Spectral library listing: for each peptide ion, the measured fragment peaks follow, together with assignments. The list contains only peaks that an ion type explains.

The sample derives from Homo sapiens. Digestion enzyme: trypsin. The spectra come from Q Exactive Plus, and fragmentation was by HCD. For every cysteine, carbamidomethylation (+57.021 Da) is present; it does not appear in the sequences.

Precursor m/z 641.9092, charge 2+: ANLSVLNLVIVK
moz=129.102; rel_int=27; annotation=y1-H2O
moz=130.087; rel_int=6; annotation=y1-NH3
moz=147.113; rel_int=21; annotation=y1
moz=158.093; rel_int=9; annotation=a2
moz=169.061; rel_int=19; annotation=b2-NH3
moz=183.113; rel_int=21; annotation=internal-LS-H2O
moz=186.087; rel_int=100; annotation=b2
moz=200.140; rel_int=12; annotation=internal-NL-CO
moz=201.124; rel_int=15; annotation=internal-LS
moz=228.134; rel_int=18; annotation=internal-NL
moz=246.181; rel_int=12; annotation=y2
moz=271.178; rel_int=6; annotation=a3
moz=299.172; rel_int=16; annotation=b3
moz=359.267; rel_int=16; annotation=y3
moz=368.189; rel_int=10; annotation=b4-H2O
moz=369.179; rel_int=7; annotation=b4-NH3
moz=386.202; rel_int=9; annotation=b4
moz=440.287; rel_int=14; annotation=internal-VLNL
moz=685.459; rel_int=15; annotation=y6
moz=798.549; rel_int=51; annotation=y7
moz=897.614; rel_int=24; annotation=y8
moz=984.646; rel_int=61; annotation=y9
moz=1097.742; rel_int=14; annotation=y10
Confidence: confident, 99%

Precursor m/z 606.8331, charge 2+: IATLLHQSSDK
moz=110.071; rel_int=33; annotation=immonium H
moz=129.102; rel_int=100; annotation=y1-H2O
moz=130.086; rel_int=22; annotation=y1-NH3
moz=147.113; rel_int=41; annotation=y1
moz=157.134; rel_int=30; annotation=a2
moz=185.128; rel_int=31; annotation=b2
moz=244.130; rel_int=8; annotation=y2-H2O
moz=262.139; rel_int=16; annotation=y2
moz=268.167; rel_int=10; annotation=b3-H2O
moz=286.178; rel_int=12; annotation=b3
moz=514.775; rel_int=23; annotation=y9++
moz=597.831; rel_int=14; annotation=p-H2O++
moz=701.316; rel_int=25; annotation=y6
moz=814.403; rel_int=22; annotation=y7
moz=1028.538; rel_int=13; annotation=y9
Confidence: confident, 99%

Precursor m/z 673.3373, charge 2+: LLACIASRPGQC
moz=199.181; rel_int=91; annotation=a2
moz=227.175; rel_int=79; annotation=b2
moz=461.183; rel_int=28; annotation=y4
moz=704.314; rel_int=39; annotation=y6
moz=775.352; rel_int=100; annotation=y7
moz=885.501; rel_int=18; annotation=b8
moz=888.432; rel_int=57; annotation=y8
moz=1048.469; rel_int=39; annotation=y9
moz=1119.495; rel_int=90; annotation=y10
Confidence: confident, 99%

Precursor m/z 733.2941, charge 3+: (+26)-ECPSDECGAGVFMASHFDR
moz=120.081; rel_int=14; annotation=immonium F
moz=133.043; rel_int=9; annotation=immonium C(cam)
moz=175.119; rel_int=19; annotation=y1
moz=185.092; rel_int=5; annotation=internal-PS
moz=288.101; rel_int=82; annotation=a2
moz=290.148; rel_int=5; annotation=y2
moz=300.119; rel_int=14; annotation=internal-PSD
moz=316.096; rel_int=75; annotation=b2
moz=366.676; rel_int=5; annotation=y6++
moz=429.161; rel_int=17; annotation=internal-PSDE
moz=432.199; rel_int=4; annotation=y7++
moz=437.216; rel_int=13; annotation=y3
moz=505.731; rel_int=13; annotation=y8++
moz=574.274; rel_int=14; annotation=y4
moz=583.772; rel_int=6; annotation=y10++
moz=589.197; rel_int=8; annotation=internal-PSDEC
moz=615.210; rel_int=6; annotation=b5
moz=628.271; rel_int=20; annotation=y17+++
moz=647.804; rel_int=5; annotation=y12++
moz=661.305; rel_int=26; annotation=y5
moz=727.818; rel_int=9; annotation=y13++
moz=744.252; rel_int=5; annotation=b6
moz=783.839; rel_int=4; annotation=y14-NH3++
moz=792.346; rel_int=8; annotation=y14++
moz=849.862; rel_int=5; annotation=y15++
moz=850.359; rel_int=6; annotation=y15++ isotope
moz=863.381; rel_int=32; annotation=y7
moz=893.373; rel_int=11; annotation=y16++
moz=932.887; rel_int=8; annotation=y17-H2O++
moz=933.396; rel_int=12; annotation=y17-NH3++
moz=941.896; rel_int=100; annotation=y17++
moz=1010.453; rel_int=60; annotation=y8
moz=1032.347; rel_int=4; annotation=b9
moz=1089.360; rel_int=7; annotation=b10
moz=1109.518; rel_int=7; annotation=y9
moz=1166.545; rel_int=31; annotation=y10
moz=1237.571; rel_int=7; annotation=y11
moz=1294.598; rel_int=20; annotation=y12
moz=1454.625; rel_int=10; annotation=y13
Confidence: probable, 90%